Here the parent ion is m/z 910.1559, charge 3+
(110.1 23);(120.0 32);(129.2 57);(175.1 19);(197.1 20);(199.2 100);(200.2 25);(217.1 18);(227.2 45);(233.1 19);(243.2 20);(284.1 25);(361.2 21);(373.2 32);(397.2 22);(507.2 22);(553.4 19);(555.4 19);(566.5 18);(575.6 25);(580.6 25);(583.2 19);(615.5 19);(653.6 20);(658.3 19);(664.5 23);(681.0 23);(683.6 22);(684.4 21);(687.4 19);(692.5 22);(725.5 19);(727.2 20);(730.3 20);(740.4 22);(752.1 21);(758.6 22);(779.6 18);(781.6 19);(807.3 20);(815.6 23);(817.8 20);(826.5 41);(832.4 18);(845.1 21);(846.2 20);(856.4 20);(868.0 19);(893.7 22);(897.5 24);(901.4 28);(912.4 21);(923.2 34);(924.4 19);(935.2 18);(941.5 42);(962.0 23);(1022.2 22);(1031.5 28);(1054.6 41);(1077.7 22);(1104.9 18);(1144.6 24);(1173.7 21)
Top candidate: IISTLANKSDEIQNFIDTLNHTLK
Certainty: 0.90
Calculated monoisotopic mass: 2727.4443 Da
Explained intensity: 31%
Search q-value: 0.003
Protein: FSD1-like protein (Fsd1l, Q8BYN5)
Protein positions: 11-34
Protein's organism: Mus musculus
Measured neutral mass: 2727.446 Da
Annotated peaks:
m/z 110.1: imm H
m/z 120.0: imm F
m/z 129.2: y1-H2O+
m/z 199.2: a2+
m/z 227.2: b2+
m/z 243.2: y2-NH3+
m/z 361.2: y3+
m/z 397.2: b4-H2O+
m/z 725.5: y6+
m/z 826.5: y7+
m/z 901.4: y15++
m/z 941.5: y8+
m/z 1054.6: y9+

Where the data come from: This sample is of Mus musculus origin. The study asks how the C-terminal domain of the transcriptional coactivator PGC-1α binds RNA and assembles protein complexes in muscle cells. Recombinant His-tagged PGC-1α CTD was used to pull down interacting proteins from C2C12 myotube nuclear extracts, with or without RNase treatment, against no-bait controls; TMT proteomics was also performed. Proteins were subjected to digestion with trypsin. Expect fragment mass errors of up to 0.5 m/z.